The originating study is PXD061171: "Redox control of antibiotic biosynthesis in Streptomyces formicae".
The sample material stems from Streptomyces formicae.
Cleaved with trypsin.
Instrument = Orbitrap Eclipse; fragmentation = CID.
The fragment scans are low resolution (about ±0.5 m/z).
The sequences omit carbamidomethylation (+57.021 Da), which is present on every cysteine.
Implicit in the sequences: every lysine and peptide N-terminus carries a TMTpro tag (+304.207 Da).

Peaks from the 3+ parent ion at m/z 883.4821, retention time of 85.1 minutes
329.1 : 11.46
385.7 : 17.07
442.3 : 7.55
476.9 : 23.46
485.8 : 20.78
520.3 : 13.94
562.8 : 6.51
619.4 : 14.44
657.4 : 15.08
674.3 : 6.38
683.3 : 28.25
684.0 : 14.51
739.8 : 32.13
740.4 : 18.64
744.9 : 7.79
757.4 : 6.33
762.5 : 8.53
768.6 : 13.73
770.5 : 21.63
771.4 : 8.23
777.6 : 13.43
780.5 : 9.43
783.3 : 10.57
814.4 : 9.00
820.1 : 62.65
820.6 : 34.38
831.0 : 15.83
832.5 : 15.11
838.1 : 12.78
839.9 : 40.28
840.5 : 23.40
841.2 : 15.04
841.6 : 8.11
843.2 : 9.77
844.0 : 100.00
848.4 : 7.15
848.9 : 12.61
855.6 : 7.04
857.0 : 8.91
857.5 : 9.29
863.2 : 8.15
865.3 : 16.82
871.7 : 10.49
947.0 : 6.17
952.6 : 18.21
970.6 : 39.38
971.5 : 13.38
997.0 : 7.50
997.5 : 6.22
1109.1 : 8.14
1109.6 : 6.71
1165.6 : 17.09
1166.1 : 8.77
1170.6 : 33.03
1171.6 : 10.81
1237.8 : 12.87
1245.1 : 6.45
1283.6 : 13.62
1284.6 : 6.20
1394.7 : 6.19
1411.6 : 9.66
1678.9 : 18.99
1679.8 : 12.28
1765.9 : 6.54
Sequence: TGGHLLSPGIQLGQDLTSHLQAT
ID confidence: confident
Other contenders: none
Chemical formula: C109[13C]7H191N31[15N]2O37; Share of listed intensity explained: 70%; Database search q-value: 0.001; Source protein: TolB protein (KY5_0227c, A0A291Q171); Protein's organism: Streptomyces formicae; Specificity: one end was not made by the enzyme; Order taken from the database: T1-G3, P8-G9, D15-L16, S18-H19
Peaks accounted for:
329.1 : 11.46 b(4)²⁺ or y(6)²⁺
385.7 : 17.07 b(5)²⁺
442.3 : 7.55 b(6)²⁺
476.9 : 23.46 ?
485.8 : 20.78 b(7)²⁺
520.3 : 13.94 b(3)
562.8 : 6.51 b(9)²⁺
619.4 : 14.44 b(10)²⁺
657.4 : 15.08 b(4)
674.3 : 6.38 b(11)-H2O²⁺
683.3 : 28.25 b(11)²⁺
684.0 : 14.51 ?
739.8 : 32.13 b(12)²⁺ or b(19)³⁺
740.4 : 18.64 ?
744.9 : 7.79 ?
757.4 : 6.33 y(7)
762.5 : 8.53 ?
768.6 : 13.73 b(13)²⁺
770.5 : 21.63 b(5)
771.4 : 8.23 b(5) M+1
777.6 : 13.43 b(20)³⁺
780.5 : 9.43 ?
783.3 : 10.57 ?
814.4 : 9.00 ?
820.1 : 62.65 b(21)³⁺
820.6 : 34.38 ?
831.0 : 15.83 y(16)-H2O²⁺
832.5 : 15.11 b(14)²⁺
838.1 : 12.78 ?
839.9 : 40.28 y(16)²⁺
840.5 : 23.40 ?
841.2 : 15.04 ?
841.6 : 8.11 ?
843.2 : 9.77 ?
844.0 : 100.00 b(22)³⁺
848.4 : 7.15 ?
848.9 : 12.61 ?
855.6 : 7.04 a(6)
857.0 : 8.91 ?
857.5 : 9.29 ?
863.2 : 8.15 ?
865.3 : 16.82 ?
871.7 : 10.49 ?
947.0 : 6.17 b(16)²⁺
952.6 : 18.21 b(7)-H2O
970.6 : 39.38 b(7)
971.5 : 13.38 b(7) M+1
997.0 : 7.50 ?
997.5 : 6.22 b(17)²⁺
1109.1 : 8.14 b(19)²⁺
1109.6 : 6.71 ?
1165.6 : 17.09 b(20)²⁺
1166.1 : 8.77 ?
1170.6 : 33.03 y(11)
1171.6 : 10.81 y(11) M+1
1237.8 : 12.87 b(10)
1245.1 : 6.45 ?
1283.6 : 13.62 y(12)
1284.6 : 6.20 y(12) M+1
1394.7 : 6.19 y(13)-NH3
1411.6 : 9.66 y(13)
1678.9 : 18.99 y(16)
1679.8 : 12.28 y(16) M+1
1765.9 : 6.54 y(17)